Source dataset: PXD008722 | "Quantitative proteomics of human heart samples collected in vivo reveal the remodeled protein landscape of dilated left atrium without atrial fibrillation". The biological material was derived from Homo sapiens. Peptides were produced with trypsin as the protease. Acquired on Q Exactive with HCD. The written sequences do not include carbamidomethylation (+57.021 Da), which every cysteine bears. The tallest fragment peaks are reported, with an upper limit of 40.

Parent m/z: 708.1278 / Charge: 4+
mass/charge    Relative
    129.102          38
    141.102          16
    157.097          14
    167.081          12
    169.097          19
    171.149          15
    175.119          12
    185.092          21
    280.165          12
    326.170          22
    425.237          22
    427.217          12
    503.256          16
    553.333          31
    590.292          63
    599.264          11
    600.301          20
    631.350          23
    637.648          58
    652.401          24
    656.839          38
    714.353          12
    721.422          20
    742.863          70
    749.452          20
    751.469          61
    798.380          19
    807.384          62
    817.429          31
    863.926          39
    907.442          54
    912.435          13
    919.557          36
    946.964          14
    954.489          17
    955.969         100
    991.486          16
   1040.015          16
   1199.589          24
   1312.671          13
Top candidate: VVKPLDVPAPSLEGDLGSTHWKEQAR
Confidence: confident, 99%
Chemical formula: C126H201N35O39
Mass error: +0.0 ppm
Matched intensity: 83%
Backbone bonds with an ion: 16 of 25
Protein: Synemin (SYNM, O15061)
Annotation:
int. PA-CO 141.102
int. PS-CO 157.097
int. PS-H2O 167.081
int. PA 169.097
a2 171.149
y1 175.119
int. PS 185.092
int. PLD 326.170
int. PLDV 425.237
int. PSLE 427.217
y4 503.256
int. PSLEGD 599.264
y10++ 600.301
y5 631.350
y17+++ 637.648
b6 652.401
y11++ 656.839
y12++ 714.353
y13++ 742.863
b7 751.469
y14-H2O++ 798.380
y14++ 807.384
y6 817.429
y15++ 863.926
y16++ 907.442
b9 919.557
y17-H2O++ 946.964
y7 954.489
y17++ 955.969
y18++ 991.486
y19++ 1040.015
y10 1199.589
y11 1312.671